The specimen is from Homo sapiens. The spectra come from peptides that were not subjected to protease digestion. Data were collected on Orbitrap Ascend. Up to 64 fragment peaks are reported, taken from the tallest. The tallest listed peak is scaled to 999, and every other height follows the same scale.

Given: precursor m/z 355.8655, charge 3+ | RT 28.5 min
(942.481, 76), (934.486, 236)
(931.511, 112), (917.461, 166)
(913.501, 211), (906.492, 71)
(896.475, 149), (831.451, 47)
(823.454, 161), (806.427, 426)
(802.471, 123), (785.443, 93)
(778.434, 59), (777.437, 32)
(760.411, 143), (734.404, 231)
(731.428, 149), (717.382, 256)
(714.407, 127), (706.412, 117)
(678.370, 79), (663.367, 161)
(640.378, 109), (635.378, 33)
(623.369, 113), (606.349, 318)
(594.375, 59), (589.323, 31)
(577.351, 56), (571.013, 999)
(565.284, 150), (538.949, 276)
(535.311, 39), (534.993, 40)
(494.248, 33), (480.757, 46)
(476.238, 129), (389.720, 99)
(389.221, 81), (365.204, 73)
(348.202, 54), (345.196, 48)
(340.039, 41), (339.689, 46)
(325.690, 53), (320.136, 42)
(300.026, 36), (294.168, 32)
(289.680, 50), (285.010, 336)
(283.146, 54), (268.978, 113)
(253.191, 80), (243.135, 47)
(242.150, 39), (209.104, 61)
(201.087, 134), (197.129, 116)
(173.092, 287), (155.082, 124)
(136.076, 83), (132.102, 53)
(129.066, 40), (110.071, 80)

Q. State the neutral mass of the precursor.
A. Multiplying (m/z − 1.00728) by 3 gives a neutral mass of 1064.575 Da.

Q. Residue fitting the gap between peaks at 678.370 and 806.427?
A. Gap: 128.057 | Match: glutamine (Q) | Residue mass: 128.059

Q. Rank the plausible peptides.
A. AEAHRIQQI (prob. 0.99)

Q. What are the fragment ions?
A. 110.071 (imm H) | 132.102 (y1) | 173.092 (a2) | 201.087 (b2) | 242.150 (y2-H2O) | 243.135 (y2-NH3) | 283.146 (b5²⁺) | 339.689 (b6²⁺) | 365.204 (int AHR) | 389.221 (y6-NH3²⁺) | 494.248 (int EAHR) | 535.311 (int HRIQ) | 565.284 (b5) | 640.378 (y5-NH3) | 678.370 (b6) | 777.437 (y6-NH3) | 778.434 (a7) | 806.427 (b7) | 906.492 (a8) | 917.461 (b8-NH3) | 934.486 (b8)